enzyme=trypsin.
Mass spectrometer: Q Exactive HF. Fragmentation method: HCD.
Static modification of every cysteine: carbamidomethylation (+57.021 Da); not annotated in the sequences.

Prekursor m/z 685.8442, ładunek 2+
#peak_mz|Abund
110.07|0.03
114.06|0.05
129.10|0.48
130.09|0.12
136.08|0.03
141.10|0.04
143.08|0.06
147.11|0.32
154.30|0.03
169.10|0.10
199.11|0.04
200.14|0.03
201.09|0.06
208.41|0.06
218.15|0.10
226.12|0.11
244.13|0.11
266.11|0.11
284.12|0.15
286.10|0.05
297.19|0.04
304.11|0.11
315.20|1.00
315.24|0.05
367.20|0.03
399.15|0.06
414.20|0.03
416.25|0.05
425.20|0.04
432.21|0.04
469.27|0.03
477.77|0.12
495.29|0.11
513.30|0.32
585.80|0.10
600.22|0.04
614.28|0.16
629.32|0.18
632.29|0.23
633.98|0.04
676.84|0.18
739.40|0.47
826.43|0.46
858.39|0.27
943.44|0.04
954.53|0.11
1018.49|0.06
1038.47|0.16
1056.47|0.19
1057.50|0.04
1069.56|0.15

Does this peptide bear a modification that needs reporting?
Yes, the peptide bears acetylation on the N-terminus.

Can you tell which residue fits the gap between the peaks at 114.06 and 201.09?
Between the peaks lies a gap of 87.03, matching serine (S), for which the residue mass is 87.03.

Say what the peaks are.
y1 147.11 | y2 218.15 | y3 315.20 | y4 416.25 | y5 513.30 | y7 739.40 | y8 826.43 | y9 954.53 | y9(2+) 477.77 | y10 1069.56 | y11(2+) 585.80 | y12(2+) 629.32 | b1 114.06 | b2 201.09 | b6 632.29 | b8 858.39 | y1-H2O 129.10 | y1-NH3 130.09 | y2-H2O 200.14 | y3-H2O 297.19 | y5-H2O 495.29 | b3-H2O 284.12 | b4-H2O 399.15 | b6-H2O 614.28 | b10-H2O 1038.47 | parent-H2O(2+) 676.84 | internal-PA-CO 141.10 | internal-PA 169.10 | internal-PT 199.11 | internal-DK 244.13 | internal-STD-H2O 286.10 | internal-STD 304.11 | internal-PTPA 367.20 | internal-PEPT 425.20 | internal-STDK 432.21

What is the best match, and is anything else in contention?
[Acetyl]-ASTDKSPEPTPAK (confidence 99%)

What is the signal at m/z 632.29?
It is b6 at m/z 632.29: the first 6 residues (ASTDKS), charge 1+.

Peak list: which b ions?
b1, b2, b6 and b8.